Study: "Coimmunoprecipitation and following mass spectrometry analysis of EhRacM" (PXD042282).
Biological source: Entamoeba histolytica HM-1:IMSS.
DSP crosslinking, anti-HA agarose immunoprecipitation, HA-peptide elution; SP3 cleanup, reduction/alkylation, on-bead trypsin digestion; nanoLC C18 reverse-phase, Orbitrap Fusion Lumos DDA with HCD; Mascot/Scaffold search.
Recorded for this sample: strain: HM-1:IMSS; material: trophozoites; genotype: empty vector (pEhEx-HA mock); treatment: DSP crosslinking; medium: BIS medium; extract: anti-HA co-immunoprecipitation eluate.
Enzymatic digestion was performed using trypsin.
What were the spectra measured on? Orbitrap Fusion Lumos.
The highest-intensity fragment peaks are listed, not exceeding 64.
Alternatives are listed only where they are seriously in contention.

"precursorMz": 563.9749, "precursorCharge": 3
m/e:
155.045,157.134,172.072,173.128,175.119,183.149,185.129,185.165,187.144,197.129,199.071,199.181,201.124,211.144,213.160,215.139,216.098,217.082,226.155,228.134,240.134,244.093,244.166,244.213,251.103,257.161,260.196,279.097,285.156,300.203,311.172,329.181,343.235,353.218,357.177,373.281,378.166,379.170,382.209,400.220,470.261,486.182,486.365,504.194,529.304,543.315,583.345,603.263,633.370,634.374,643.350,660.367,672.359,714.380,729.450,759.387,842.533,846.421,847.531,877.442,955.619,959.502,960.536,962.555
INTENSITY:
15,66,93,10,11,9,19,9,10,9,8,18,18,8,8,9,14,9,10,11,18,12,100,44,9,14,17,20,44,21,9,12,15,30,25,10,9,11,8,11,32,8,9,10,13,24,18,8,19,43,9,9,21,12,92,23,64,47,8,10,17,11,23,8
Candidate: ALNTLFALSSEAEVPK
Posterior probability: 0.99
Elemental formula: C76H124N18O25; Monoisotopic mass: 1688.8985 Da; Precursor error: +2.6 ppm; Intensity explained: 30%; Bond coverage: 10 of 15; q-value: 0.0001; Protein match: Uncharacterized protein (EHI_068510, C4LU42); Protein positions: 526-541; Taxon: Entamoeba histolytica; Observed mass: 1688.903 Da
Fragment annotation:
a2: 157.134
b2: 185.129
y2-H2O: 226.155
y2: 244.166
internal LNT-H2O: 311.172
internal LNT: 329.181
y3: 343.235
b4-H2O: 382.209
b4: 400.220
y5: 543.315
b6-NH3: 643.350
b6: 660.367
y6: 672.359
b7-NH3: 714.380
y7: 759.387
y8: 846.421
y9: 959.502
Likely co-fragmented peptide: GNLINELLIK (2+), giving b2 172.072, y2 260.196, b3 285.156, y3 373.281, y4 486.365, y6 729.450, y7 842.533, y8 955.619